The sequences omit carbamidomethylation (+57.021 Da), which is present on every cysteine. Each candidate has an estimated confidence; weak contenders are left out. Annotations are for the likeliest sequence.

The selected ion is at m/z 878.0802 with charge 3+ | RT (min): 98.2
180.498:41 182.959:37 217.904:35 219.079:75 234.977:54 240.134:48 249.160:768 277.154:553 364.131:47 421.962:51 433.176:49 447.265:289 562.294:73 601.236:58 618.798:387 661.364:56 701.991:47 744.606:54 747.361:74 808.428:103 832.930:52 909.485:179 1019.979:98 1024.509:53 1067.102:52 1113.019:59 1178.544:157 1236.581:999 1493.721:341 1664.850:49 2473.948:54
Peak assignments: 219.079 is int. MS, 249.160 is a2, 277.154 is b2, 433.176 is int. MSVD, 447.265 is y4, 562.294 is y5, 618.798 is y11++, 661.364 is y6, 747.361 is y14++, 808.428 is y7, 909.485 is y8, 1019.979 is y19++, 1024.509 is y9, 1113.019 is y21++, 1178.544 is y22++, 1236.581 is y11, 1493.721 is b14
Peptide candidates:
* LYMSVDMEGISGLPDDTFVDSGKR (secure)
PTMs: none | Calculated mass: 2631.2197 Da | Precursor error: -0.3 ppm | Matched intensity: 86% | Backbone bonds with an ion: 12 of 23 | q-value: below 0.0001 | Protein: D-aminopeptidase (dppA, P26902) | Position in protein: 3-26

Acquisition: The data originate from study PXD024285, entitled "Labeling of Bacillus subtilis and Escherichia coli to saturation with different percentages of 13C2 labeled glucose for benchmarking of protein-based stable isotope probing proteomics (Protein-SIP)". The study's record names Escherichia coli and Bacillus subtilis subsp. subtilis 6051-HGW. Sample conditions: strain: ATCC 6051; material: cells; medium: Bacillus minimal medium with glucose; treatment: glucose-2-13C labeling; dose: 0% 13C2 glucose (natural abundance). The protease here was trypsin. The peptide ions were fragmented by HCD; the mass spectrometer was Q Exactive Plus.